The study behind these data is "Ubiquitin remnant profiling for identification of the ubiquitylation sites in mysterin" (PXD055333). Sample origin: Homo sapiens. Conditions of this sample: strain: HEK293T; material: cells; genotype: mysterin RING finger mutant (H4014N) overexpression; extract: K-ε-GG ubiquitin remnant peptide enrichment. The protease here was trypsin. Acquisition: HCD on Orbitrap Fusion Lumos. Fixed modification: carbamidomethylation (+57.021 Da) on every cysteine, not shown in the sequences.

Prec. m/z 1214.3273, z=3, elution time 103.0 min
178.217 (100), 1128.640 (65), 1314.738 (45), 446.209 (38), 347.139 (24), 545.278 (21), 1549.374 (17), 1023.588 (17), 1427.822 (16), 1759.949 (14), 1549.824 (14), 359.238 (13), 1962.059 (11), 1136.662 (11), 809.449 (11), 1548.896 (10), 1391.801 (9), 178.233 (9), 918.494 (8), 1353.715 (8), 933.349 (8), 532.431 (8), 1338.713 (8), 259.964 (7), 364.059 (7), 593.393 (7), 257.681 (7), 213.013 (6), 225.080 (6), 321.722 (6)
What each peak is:
359.238: y3
918.494: y9
1128.640: y11
1314.738: y13
1427.822: y14
347.139: b3
446.209: b4
545.278: b5
1353.715: b11
1549.824: b28(2+)
1962.059: b17-18
809.449: internal PLDK(+114.04)QI
Best match: SMQVVPLDK(+114.04)QITIIDSPSFIVSPLNSSSALALR
Estimated probability: 0.90
Other contenders: nothing close
PTMs: a diglycine remnant of ubiquitin on K9
Protein's organism: Homo sapiens